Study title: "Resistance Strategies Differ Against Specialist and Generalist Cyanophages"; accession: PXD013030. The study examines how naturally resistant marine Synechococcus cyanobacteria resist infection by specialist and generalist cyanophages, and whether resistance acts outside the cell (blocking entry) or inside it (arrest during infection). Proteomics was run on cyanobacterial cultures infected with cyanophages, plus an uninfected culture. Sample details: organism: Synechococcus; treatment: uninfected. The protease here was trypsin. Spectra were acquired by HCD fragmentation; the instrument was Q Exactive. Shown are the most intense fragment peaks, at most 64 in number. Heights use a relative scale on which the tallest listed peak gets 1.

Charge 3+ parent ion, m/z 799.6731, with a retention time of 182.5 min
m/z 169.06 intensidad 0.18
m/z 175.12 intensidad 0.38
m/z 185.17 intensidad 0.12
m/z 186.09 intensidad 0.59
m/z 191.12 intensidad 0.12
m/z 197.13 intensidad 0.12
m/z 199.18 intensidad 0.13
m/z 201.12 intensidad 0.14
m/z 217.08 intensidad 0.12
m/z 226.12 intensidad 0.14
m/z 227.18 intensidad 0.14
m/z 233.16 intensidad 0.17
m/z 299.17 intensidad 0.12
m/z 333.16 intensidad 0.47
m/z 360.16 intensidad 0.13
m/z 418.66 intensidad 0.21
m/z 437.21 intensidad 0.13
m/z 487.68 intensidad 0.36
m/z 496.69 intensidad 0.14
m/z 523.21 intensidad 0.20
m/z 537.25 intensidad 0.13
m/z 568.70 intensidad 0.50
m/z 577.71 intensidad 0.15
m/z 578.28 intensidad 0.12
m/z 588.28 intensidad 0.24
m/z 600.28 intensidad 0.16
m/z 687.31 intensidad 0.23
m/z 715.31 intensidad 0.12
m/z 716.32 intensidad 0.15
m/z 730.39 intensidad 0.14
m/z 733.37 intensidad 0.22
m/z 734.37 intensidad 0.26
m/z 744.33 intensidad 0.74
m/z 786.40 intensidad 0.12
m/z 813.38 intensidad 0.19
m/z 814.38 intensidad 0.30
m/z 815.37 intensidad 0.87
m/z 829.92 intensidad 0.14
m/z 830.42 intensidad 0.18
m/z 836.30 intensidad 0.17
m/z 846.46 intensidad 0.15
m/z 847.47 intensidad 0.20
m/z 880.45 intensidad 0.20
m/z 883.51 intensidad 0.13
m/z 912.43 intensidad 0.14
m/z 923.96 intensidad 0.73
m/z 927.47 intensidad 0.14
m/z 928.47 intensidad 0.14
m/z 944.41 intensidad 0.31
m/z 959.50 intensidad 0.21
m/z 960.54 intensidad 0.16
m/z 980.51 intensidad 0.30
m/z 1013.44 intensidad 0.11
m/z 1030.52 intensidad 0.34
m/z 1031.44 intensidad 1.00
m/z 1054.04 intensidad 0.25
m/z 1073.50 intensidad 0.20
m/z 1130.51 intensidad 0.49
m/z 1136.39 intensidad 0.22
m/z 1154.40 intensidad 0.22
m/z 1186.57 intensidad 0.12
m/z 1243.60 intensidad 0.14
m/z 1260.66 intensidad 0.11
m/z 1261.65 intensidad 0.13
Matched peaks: y1 +R (175.12), y3 +FD (437.21), y4 +Y (600.28), y5 +S (687.31), y6 +G (744.33), y7 +A (815.37), y8 +E (944.41), y9 +S (1031.44), y10 +V (1130.51), y11 +L (1243.60), b7 (836.30), b10 +C(cam)SA (1154.40), y9-H2O (1013.44), b10-H2O (1136.39)
Matches:
* M(ox)E(cam)TTQGDC(cam)SALVSEAGSYFDR - very weak, 25%
* M(ox)ETTQGD(cam)C(cam)SALVSEAGSYFDR - very weak, 20%
* (cam)-M(ox)ETTQGDC(cam)SALVSEAGSYFDR - very weak, 10%
* something else - weak, 45%